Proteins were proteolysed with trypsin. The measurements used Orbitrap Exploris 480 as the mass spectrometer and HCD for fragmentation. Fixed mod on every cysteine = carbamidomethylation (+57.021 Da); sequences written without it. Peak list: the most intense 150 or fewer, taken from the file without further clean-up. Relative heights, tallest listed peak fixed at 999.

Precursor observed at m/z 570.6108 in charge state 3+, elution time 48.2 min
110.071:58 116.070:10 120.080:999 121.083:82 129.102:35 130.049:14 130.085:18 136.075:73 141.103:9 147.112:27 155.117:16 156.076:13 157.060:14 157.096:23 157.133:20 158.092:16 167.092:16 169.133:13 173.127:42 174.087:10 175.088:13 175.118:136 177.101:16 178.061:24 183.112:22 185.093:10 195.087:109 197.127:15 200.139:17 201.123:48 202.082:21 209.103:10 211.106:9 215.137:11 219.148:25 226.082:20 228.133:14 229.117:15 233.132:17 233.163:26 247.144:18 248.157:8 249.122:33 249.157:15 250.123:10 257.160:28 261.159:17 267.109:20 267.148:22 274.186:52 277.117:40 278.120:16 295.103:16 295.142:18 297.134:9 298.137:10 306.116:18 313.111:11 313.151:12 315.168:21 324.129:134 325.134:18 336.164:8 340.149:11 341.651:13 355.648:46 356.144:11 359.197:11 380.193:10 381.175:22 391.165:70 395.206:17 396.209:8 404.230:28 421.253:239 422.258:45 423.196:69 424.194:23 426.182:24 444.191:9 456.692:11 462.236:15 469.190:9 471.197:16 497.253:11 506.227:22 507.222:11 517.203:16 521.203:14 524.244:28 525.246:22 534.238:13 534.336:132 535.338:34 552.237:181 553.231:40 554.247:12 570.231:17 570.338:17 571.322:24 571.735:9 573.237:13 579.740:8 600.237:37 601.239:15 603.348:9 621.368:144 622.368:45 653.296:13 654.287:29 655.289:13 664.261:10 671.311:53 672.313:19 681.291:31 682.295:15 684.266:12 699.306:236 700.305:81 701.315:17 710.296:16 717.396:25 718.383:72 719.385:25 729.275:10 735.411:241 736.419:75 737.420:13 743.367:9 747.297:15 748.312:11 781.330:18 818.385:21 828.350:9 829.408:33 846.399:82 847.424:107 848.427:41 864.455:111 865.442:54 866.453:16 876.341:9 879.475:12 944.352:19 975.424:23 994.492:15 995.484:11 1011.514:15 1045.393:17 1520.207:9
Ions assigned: imm H = 110.071; imm F = 120.080; imm F iso1 = 121.083; y1-17 = 158.092; a2 = 167.092; int(SL-28) = 173.127; int(NS-28) = 174.087; y1 = 175.118; int(SL-18) = 183.112; b2 = 195.087; int(SL) = 201.123; int(NS) = 202.082; int(EV-18) = 211.106; int(FV-28) = 219.148; int(EV) = 229.117; int(LF-28) = 233.163; int(FV) = 247.144; int(EF-28) = 249.122; int(EF-28) iso1 = 250.123; y2-17 = 257.160; int(LF) = 261.159; int(HE) = 267.109; int(FF-28) = 267.148; y2 = 274.186; int(EF) = 277.117; int(EF) iso1 = 278.120; int(FF) = 295.142; b3-18 = 306.116; b3 = 324.129; b3 iso1 = 325.134; y3-17 = 404.230; y3 = 421.253; y3 iso1 = 422.258; b4 = 423.196; int(NSLF) = 462.236; a5 = 524.244; y4 = 534.336; y4 iso1 = 535.338; b5 = 552.237; b10-18^2+ = 579.740; y5 = 621.368; y5 iso1 = 622.368; a6 = 671.311; a6 iso1 = 672.313; b6-18 = 681.291; b6-18 iso1 = 682.295; b6 = 699.306; b6 iso1 = 700.305; y6-18 = 717.396; y6-17 = 718.383; y6-17 iso1 = 719.385; y6 = 735.411; y6 iso1 = 736.419; y6 iso2 = 737.420; y13-17^2+ = 818.385; y7-17 = 847.424; y7-17 iso1 = 848.427; y7 = 864.455; b8 = 975.424; y8-17 = 994.492; y8 = 1011.514
Best candidate: GHEVEFFENSLFVR
Est. probability: 0.99
Could also be: none found
Calculated monoisotopic mass: 1708.8209 Da
Share of listed intensity explained: 72%
Bond coverage: 12 of 13
Neutral mass: 1708.811 Da
Order taken from the database: G1-H2